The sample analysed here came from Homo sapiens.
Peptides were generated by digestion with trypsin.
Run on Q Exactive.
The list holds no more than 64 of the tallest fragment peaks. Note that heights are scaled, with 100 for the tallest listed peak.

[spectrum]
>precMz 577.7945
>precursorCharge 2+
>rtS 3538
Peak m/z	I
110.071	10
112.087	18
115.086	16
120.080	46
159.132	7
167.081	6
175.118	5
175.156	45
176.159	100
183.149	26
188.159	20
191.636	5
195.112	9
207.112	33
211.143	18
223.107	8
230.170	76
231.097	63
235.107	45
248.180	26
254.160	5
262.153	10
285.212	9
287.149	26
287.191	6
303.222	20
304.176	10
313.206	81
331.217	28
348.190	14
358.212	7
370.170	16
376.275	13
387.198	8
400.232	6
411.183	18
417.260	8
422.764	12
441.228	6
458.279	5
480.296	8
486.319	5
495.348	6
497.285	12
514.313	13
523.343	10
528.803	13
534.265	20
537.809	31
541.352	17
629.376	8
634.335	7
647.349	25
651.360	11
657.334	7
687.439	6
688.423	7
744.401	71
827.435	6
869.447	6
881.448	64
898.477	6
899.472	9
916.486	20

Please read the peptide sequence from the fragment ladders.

Neutral mass 1153.574 Da (precursor m/z 577.7945, 2+).

y ions: C-terminus first, starting mass water plus a proton (19.018):
y2 231.097: +212.079 = possibly D + P (order not shown)
y3 387.198: +156.101 = R
y4 534.265: +147.067 = F
y5 647.349: +113.084 = L/I
y6 744.401: +97.052 = P
Gap from the last y ion to MH+: 410.18 = T(+79.97) with the terminal +229.16

From these steps alone: [TMT6plex]-T[Phospho]PLFR[gap 212.079]. I and L are not distinguished.

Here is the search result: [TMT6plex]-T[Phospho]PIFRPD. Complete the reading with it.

212.079 = PD (calculated 212.080)
Whole peptide: calculated 1153.574 Da, measured 1153.574.

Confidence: 99%
Peak identities: R-NH3 immonium (112.09); F immonium (120.08); intact tag (230.17); y2 (231.10); internal PIF (358.21); y3-NH3 (370.17); y3 (387.20); b1 (411.18); internal IFR (417.26); internal PIFR (514.31); b3-H3PO4 (523.34); precursor-H3PO4++ (528.80); y4 (534.27); y5 (647.35); y6 (744.40)